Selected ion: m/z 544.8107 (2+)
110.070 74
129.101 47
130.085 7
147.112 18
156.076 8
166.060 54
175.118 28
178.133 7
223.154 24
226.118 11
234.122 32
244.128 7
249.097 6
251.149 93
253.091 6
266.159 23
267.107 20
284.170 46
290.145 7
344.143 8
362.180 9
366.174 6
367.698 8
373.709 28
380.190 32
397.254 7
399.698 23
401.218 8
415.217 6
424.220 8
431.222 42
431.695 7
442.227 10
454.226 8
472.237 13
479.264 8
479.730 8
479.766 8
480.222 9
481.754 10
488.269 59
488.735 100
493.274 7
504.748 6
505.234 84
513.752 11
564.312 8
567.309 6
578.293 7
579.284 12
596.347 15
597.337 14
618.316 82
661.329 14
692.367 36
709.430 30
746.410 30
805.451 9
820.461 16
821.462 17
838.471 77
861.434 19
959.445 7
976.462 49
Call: IHELAQIHK
Conf.: very high
Cleavages seen: 8 of 8
Marked peaks: 110.070 (immonium H), 129.101 (y1-18), 130.085 (y1-17), 147.112 (y1), 223.154 (a2), 251.149 (b2), 266.159 (y2-18), 284.170 (y2), 362.180 (b3-18), 380.190 (b3), 397.254 (y3), 442.227 (internal ELAQ), 479.264 (y8-18(2+)), 479.766 (y8-18(2+) iso1), 488.269 (y8(2+)), 493.274 (b4), 564.312 (b5), 596.347 (y5), 692.367 (b6), 709.430 (y6), 805.451 (b7), 820.461 (y7-18), 821.462 (y7-18 iso1), 838.471 (y7)

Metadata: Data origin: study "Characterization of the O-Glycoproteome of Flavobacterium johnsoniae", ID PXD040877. Species sampled: Flavobacterium johnsoniae UW101. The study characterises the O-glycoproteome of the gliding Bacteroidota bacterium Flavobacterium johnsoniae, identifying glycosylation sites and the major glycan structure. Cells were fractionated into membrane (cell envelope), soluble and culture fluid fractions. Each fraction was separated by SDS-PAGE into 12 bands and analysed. Sample conditions: strain: UW101; material: soluble fraction; extract: SDS-PAGE gel bands, trypsin digest. The protease used was trypsin. Instrument used: Orbitrap Fusion Lumos.